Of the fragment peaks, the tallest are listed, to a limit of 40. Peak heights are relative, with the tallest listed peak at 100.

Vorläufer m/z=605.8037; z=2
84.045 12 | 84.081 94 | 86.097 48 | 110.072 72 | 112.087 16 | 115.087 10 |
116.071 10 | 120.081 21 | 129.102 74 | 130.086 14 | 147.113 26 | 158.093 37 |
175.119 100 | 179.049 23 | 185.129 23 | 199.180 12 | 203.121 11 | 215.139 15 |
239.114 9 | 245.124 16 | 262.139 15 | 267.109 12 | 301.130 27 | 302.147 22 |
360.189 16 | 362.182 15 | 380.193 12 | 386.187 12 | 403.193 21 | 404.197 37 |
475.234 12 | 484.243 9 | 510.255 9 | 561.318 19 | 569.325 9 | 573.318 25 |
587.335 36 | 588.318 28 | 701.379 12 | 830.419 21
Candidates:
#1 KTLDQDTFDK	favoured
#2 EIHEQPAVMR isolated at M+1	outside chance
Measured neutral mass: 1209.593 Da
Annotated peaks, taking the likeliest candidate: 84.045: imm(Q-NH3), 84.081: imm(K-NH3), 86.097: imm(L/I), 120.081: imm(F), 129.102: y1-H2O, 130.086: y1-NH3, 147.113: y1, 262.139: y2, 475.234: b8++, 510.255: y4

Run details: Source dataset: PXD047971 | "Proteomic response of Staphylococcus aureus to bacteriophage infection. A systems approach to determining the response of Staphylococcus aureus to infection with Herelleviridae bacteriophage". The sample was prepared from Staphylococcus aureus. Sample details: strain: SA191REV (sequence type 239); material: cells; medium: LB. Digested with trypsin. The mass spectrometer used for acquisition was Q Exactive HF.